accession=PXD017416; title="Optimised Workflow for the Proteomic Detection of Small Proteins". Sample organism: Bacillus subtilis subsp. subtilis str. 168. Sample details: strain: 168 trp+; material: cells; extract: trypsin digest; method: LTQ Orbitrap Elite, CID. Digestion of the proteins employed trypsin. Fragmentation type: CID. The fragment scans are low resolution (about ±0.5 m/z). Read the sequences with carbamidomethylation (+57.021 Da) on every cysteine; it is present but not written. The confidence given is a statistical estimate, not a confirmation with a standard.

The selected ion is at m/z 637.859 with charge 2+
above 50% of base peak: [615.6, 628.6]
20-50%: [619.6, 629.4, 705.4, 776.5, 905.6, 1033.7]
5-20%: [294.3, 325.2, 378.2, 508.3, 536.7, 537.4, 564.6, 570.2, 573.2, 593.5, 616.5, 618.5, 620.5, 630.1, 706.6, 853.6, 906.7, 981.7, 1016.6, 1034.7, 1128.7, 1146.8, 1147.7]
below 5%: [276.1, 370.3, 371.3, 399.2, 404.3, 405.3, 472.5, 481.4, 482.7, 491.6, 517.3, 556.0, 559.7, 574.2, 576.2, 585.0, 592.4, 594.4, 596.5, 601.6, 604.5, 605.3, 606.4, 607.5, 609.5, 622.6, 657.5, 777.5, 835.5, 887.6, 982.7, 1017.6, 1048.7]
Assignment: KIQEASPVQFK [0.99]
Modifications: none
Bond coverage: 8 of 10
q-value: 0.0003
Taxon: Bacillus subtilis
Observed mass: 1273.703 Da
What each peak is: 294.3 [y2+]; 618.5 [y5+]; 705.4 [y6+]; 776.5 [y7+]; 905.6 [y8+]; 1033.7 [y9+]; 517.3 [y9++]; 1146.8 [y10+]; 370.3 [b3+]; 657.5 [b6+]; 853.6 [b8+]; 981.7 [b9+]; 405.3 [y3-NH3+]; 887.6 [y8-H2O+]; 1016.6 [y9-NH3+]; 508.3 [y9-H2O++]; 481.4 [b4-H2O+]; 835.5 [b8-H2O+]; 628.6 [parent-H2O++]; 706.6 [y6+ isotope]; 777.5 [y7+ isotope]; 906.7 [y8+ isotope]; 982.7 [b9+ isotope]; 1017.6 [y9-NH3+ isotope]; 1034.7 [y9+ isotope]; 1147.7 [y10+ isotope]